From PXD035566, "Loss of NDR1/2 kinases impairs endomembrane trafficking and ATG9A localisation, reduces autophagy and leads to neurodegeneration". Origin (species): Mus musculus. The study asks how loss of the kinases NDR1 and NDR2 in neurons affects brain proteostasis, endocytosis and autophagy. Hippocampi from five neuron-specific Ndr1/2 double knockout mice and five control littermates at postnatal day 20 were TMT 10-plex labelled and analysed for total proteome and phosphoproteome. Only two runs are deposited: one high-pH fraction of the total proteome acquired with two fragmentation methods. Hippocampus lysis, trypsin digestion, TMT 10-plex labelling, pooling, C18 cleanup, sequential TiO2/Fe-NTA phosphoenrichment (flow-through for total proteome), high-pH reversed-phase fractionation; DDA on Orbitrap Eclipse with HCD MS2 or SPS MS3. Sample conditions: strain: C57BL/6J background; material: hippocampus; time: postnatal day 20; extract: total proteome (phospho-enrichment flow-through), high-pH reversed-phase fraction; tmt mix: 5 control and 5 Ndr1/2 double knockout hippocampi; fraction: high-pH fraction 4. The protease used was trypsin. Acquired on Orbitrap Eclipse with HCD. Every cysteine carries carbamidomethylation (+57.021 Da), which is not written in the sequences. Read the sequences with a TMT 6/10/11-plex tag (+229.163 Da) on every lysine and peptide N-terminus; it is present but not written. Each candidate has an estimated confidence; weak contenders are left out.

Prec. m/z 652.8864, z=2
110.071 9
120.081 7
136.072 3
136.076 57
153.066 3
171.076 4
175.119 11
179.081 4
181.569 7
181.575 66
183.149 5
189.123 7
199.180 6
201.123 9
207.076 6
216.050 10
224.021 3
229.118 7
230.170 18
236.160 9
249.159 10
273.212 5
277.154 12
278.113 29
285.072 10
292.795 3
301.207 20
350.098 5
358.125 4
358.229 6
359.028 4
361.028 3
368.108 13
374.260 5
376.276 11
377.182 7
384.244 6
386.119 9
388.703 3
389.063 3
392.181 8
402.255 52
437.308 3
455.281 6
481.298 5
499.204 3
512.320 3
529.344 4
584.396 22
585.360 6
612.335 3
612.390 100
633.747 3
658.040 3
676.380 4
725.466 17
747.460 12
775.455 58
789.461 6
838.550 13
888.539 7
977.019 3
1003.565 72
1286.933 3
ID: ATPIYLDILG, 98%
Molecular formula: C59[13C]4H102N11[15N]O17
Calculated mass: 1303.7590 Da
Error: -0.6 ppm
Intensity explained: 59%
Bonds covered: 7 of 9
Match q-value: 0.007
Species: Mus musculus
Order not fixed by the main ion series: P3-I4, L9-G10
Explained peaks: 136.076 Imm-Y | 189.123 y2 | 201.123 internal LD-CO | 229.118 internal LD | 230.170 intact tag | 249.159 internal IY-CO | 273.212 a1 | 277.154 internal IY | 301.207 b1 | 374.260 a2 | 384.244 b2-H2O | 392.181 internal YLD | 402.255 b2 | 481.298 b3-H2O | 584.396 a4 | 612.390 b4 | 747.460 a5 | 775.455 b5 | 888.539 b6 | 1003.565 b7